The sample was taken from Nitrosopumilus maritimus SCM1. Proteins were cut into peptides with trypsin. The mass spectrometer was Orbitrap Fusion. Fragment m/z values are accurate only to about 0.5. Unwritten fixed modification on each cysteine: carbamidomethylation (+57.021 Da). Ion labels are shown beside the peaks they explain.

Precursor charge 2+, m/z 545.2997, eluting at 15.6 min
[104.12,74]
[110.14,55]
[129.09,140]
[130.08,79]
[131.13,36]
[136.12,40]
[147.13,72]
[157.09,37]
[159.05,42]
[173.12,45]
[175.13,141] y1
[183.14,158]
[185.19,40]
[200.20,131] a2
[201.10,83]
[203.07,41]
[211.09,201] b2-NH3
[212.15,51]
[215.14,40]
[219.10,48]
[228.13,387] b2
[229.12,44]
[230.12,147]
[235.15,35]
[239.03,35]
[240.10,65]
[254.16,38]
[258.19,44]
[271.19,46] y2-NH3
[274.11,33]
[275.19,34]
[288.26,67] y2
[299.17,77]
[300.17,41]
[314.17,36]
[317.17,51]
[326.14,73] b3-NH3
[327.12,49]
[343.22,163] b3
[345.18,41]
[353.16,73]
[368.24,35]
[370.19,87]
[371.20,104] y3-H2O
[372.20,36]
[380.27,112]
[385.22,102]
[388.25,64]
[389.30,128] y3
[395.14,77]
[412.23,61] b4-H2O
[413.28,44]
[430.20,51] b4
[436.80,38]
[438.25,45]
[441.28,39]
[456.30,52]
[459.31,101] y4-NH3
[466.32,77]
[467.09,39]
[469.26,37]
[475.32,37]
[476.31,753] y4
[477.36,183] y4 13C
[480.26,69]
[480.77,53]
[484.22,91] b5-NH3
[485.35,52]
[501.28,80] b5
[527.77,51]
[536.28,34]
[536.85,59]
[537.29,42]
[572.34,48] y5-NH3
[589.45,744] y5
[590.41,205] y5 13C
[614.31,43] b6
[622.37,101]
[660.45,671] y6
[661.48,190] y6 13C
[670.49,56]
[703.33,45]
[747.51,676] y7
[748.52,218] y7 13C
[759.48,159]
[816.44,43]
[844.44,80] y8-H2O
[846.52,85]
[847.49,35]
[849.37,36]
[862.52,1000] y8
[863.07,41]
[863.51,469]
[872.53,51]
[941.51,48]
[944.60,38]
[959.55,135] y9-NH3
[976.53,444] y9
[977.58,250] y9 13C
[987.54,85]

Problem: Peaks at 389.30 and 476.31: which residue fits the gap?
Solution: With a residue mass of 87.03, serine (S) matches the gap of 87.01.

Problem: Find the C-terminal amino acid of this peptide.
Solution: That is arginine (R).

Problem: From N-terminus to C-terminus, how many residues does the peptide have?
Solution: Length: 10 residues.

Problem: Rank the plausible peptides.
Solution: LNDSAISTIR (99%)